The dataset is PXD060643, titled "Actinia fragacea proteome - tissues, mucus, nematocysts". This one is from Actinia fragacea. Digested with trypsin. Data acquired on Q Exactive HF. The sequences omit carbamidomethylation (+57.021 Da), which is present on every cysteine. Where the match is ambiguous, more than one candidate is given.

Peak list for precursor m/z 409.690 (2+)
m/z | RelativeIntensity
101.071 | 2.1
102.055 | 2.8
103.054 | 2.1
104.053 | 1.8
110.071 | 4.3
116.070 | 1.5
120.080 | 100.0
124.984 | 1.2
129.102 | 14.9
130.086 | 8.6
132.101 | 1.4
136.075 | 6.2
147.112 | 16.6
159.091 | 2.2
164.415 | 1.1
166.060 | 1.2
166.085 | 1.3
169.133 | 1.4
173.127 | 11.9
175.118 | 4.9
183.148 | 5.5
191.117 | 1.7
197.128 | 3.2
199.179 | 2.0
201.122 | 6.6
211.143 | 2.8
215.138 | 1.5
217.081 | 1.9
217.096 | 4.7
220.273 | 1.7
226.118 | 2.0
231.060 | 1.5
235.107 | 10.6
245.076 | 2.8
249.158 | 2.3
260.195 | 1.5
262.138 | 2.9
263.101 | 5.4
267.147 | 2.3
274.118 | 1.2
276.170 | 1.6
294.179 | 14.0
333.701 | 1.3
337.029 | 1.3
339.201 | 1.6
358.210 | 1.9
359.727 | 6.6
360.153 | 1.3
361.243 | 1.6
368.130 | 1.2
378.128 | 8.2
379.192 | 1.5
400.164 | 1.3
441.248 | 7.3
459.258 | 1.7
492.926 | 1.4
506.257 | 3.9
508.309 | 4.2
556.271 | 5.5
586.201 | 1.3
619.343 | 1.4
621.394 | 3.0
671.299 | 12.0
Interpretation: LVNNDM(+15.99)P
Assignment confidence: fairly confident
Modifications: oxidation on M6 | Matched intensity: 9% | Backbone bonds with an ion: 3 of 6 | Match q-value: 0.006 | Neutral mass: 817.365 Da | Residues whose order the peaks leave open: L1-N4
Fragment annotation:
104.05	imm(M)
116.07	y1
263.10	y2
378.13	y3
441.25	b4
556.27	b5